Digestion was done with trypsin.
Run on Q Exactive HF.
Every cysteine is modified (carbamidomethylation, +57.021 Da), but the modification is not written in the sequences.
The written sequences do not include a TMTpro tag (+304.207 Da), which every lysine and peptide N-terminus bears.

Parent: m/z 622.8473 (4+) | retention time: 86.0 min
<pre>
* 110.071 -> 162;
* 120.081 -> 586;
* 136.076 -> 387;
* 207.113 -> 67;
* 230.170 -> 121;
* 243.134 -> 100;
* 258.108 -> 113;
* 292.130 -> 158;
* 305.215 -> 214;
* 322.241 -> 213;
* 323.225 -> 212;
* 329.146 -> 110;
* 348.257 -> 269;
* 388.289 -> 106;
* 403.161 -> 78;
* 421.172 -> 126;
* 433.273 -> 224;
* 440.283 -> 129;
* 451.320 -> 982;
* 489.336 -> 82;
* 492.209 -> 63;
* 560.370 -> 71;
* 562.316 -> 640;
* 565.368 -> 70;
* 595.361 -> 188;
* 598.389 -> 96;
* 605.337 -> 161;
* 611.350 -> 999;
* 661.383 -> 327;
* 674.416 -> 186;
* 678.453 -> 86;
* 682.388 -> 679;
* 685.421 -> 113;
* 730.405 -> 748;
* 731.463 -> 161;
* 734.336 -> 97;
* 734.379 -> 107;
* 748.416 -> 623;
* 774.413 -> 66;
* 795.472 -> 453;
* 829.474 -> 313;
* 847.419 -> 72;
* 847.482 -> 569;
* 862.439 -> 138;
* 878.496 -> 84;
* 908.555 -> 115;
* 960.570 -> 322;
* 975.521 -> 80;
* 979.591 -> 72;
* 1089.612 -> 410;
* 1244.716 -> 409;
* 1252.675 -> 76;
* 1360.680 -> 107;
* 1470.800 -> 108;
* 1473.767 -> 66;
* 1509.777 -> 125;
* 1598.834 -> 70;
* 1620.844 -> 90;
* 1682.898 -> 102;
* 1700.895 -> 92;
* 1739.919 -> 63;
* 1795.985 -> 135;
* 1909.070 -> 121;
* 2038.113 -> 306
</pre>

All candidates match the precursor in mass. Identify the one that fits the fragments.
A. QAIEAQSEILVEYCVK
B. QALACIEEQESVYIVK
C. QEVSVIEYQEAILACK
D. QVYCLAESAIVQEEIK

Option: C; peptide: QEVSVIEYQEAILACK. b and y ions with a match: 2 for A, 2 for B, 15 for C and 2 for D.

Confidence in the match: 99%
Labelled peaks: y2+ (611.350) | y1+ (451.320) | b4-H2O+ (730.405) | y3+ (682.388) | b2+ (562.316) | b4+ (748.416) | b5+ (847.482) | y4+ (795.472) | b7+ (1089.612) | imm. Y (136.076) | b3+ (661.383) | b6+ (960.570) | b5-H2O+ (829.474) | b1+ (433.273) | intact tag (305.215) | internal YQ (292.130) | internal EYQ (421.172) | b10+ (1509.777) | y5+ (908.555) | internal QE (258.108) | internal QEA (329.146) | internal IE (243.134) | internal EYQ-H2O (403.161) | b8+ (1252.675) | y6+ (979.591) | internal YQEA (492.209)